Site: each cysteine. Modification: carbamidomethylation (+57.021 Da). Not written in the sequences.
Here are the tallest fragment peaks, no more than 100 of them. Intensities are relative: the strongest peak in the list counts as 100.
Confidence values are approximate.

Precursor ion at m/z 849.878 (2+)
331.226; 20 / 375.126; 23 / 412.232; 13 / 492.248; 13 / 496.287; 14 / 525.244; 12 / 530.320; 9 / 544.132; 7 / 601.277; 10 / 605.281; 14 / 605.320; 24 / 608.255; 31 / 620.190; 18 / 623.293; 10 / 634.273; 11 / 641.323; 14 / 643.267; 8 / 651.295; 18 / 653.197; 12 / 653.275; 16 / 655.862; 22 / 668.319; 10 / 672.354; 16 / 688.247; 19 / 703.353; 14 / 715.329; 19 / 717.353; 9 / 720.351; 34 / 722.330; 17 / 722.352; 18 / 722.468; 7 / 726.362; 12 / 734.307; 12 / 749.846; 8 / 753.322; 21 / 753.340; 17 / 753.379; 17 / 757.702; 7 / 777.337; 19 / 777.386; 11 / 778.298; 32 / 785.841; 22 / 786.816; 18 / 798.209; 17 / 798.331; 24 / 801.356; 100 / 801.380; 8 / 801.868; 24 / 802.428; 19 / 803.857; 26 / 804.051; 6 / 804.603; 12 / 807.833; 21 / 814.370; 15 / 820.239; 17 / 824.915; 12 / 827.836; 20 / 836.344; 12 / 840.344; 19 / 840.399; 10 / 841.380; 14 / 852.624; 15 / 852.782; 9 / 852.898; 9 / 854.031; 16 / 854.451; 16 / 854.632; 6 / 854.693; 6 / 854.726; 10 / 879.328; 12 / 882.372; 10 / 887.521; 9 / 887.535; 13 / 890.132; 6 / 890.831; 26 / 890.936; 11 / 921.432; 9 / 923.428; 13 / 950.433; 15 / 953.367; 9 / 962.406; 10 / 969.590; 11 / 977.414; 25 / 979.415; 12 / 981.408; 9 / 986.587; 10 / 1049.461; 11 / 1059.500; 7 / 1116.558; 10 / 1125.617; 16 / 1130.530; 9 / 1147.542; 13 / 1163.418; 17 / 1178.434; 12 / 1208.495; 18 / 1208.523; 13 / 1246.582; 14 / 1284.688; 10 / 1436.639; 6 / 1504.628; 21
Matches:
1. PPPEALDCPACCLAK [secure]
PTMs: only the fixed ones
Calculated mass: 1697.7575 Da
Intensity explained: 18%
Cleavages seen: 7 of 14
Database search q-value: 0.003
Measured neutral mass: 1697.741 Da
Stretches of unproven order: P2-A5, C8-P9, C12-K15
Peak identities: b(5)+ 492.248, b(6)+ 605.320, y(5)-NH3+ 634.273, y(5)+ 651.295, b(7)+ 720.351, y(6)+ 722.330, y(14)++ 801.356, precursor-NH3++ 841.380, y(8)-NH3+ 962.406, y(8)+ 979.415, b(11)+ 1208.495

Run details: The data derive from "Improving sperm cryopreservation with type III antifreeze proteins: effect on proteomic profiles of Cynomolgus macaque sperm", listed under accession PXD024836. Sample conditions: organism: Macaca fascicularis; material: sperm. The proteins underwent trypsin digestion. The instrument in this experiment was timsTOF Pro.